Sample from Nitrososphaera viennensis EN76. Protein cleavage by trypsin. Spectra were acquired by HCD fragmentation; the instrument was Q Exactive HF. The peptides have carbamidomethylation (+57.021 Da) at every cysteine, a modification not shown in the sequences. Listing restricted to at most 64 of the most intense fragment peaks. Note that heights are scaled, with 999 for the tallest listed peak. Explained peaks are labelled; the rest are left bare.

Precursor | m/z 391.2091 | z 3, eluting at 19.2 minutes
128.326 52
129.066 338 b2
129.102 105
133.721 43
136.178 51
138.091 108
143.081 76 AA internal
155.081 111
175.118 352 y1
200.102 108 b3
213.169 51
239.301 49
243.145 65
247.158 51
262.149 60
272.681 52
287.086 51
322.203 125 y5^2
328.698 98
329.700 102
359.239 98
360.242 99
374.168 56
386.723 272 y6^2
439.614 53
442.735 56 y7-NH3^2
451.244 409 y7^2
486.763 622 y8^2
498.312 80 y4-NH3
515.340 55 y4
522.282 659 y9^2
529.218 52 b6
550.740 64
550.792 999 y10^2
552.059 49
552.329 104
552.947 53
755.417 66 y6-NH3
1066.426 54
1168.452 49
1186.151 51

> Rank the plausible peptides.
1. AGAAEEQALRR [99%]

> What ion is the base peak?
The peak at m/z 550.792 belongs to y10^2, i.e. the last 10 residues (GAAEEQALRR), charge 2+.

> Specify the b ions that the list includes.
b2, b3 and b6.

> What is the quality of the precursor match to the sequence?
The calculated value is m/z 391.2108, and the resulting error is -4.3 ppm.

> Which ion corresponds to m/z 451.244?
m/z 451.244 = y7^2; the last 7 residues (EEQALRR), charge 2+.